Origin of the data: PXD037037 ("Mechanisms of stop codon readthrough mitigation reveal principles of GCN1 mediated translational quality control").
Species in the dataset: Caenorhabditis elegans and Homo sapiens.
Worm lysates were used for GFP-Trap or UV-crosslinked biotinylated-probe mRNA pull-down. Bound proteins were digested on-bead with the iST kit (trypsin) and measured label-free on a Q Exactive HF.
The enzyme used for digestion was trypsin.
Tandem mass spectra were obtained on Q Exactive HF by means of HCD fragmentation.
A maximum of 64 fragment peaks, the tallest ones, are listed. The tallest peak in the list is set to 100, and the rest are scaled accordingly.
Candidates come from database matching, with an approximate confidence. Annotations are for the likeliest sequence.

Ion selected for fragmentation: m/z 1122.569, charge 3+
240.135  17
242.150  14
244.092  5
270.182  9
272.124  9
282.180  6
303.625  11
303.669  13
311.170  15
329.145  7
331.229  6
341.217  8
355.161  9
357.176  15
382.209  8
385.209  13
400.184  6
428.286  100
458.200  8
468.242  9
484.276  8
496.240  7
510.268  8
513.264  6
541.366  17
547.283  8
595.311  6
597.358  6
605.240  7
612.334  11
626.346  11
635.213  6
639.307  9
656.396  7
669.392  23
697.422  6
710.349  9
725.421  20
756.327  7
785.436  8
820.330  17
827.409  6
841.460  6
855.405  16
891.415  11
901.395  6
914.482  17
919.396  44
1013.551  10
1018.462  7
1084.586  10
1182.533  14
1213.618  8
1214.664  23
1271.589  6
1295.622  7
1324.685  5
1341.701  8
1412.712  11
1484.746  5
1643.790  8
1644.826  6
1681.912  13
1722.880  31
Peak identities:
| m/z | ion |
|---|---|
| 428.286 | y4 |
| 1722.880 | y17 |
| 725.421 | b7 |
| 914.482 | y8 |
| 240.135 | PAA internal |
| 541.366 | y5 |
| 311.170 | PAAA internal |
| 357.176 | b3 |
| 242.150 | b2 |
| 385.209 | DVGL internal |
| 626.346 | b6 |
| 1412.712 | y13 |
| 1013.551 | y9 |
| 1084.586 | y10 |
| 270.182 | VGL internal |
| 272.124 | DVG internal |
| 1341.701 | y12 |
| 510.268 | PAAAAQ internal |
| 785.436 | y7 |
| 1643.790 | b17 |
| 1213.618 | y11 |
| 382.209 | PAAAA internal |
| 496.240 | b5-NH3 |
| 605.240 | PM[Oxidation]GGVM[Oxidation] internal |
| 329.145 | AQE internal |
| 656.396 | y6 |
| 697.422 | a7 |
| 513.264 | b5 |
| 282.180 | PIA internal |
| 331.229 | y3 |
| 400.184 | QDVG internal |
| 244.092 | QD internal |
Potential peptides:
  IQDVGLVPM[Oxidation]GGVM[Oxidation]SGAVPAAAAQEAVEEDIPIAK: almost certain
Mods: oxidation on M9 and oxidation on M13
Intensity explained: 55%
Backbone bonds with an ion: 17 of 33
Taxon: Homo sapiens
Neutral mass: 3364.685 Da
Stretches of unproven order: I1-Q2, V4-G5, P8-V17, P18-A21, I32-K34